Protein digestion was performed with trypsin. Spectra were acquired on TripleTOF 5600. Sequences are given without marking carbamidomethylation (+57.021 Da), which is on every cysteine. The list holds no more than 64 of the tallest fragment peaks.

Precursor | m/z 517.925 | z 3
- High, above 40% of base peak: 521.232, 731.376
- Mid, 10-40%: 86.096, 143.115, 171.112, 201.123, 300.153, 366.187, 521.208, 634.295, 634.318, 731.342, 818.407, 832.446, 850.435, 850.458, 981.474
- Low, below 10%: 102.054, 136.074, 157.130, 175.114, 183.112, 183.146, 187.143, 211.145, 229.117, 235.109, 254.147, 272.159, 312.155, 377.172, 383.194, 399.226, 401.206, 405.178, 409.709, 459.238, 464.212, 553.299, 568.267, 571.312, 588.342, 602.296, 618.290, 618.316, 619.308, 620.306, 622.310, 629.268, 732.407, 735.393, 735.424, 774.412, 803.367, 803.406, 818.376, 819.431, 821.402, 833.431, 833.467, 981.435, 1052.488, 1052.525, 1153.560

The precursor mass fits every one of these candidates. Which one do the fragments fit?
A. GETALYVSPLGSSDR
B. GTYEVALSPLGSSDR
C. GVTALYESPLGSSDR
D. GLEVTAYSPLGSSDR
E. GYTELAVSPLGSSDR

GLEVTAYSPLGSSDR, listed as D.

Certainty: confident, 99%
Assigned peaks: {"y3": 377.172, "y4": 464.212, "y5": 521.232, "y6": 634.318, "y7": 731.376, "y7 2+": 366.187, "y8": 818.407, "y8 2+": 409.709, "y9": 981.474, "y10": 1052.488, "y11": 1153.560, "b2": 171.112, "b3": 300.153, "b4": 399.226, "b6": 571.312, "b8": 821.402, "y11-H2O 2+": 568.267, "y12-NH3 2+": 618.290, "b6-H2O": 553.299, "b8-H2O": 803.406, "a3": 272.159, "internal-VT-H2O": 183.112, "internal-VT": 201.123, "internal-PL": 211.145, "internal-EV": 229.117, "internal-AY": 235.109, "internal-EVTA": 401.206, "Imm-L/I": 86.096, "Imm-E": 102.054, "Imm-Y": 136.074}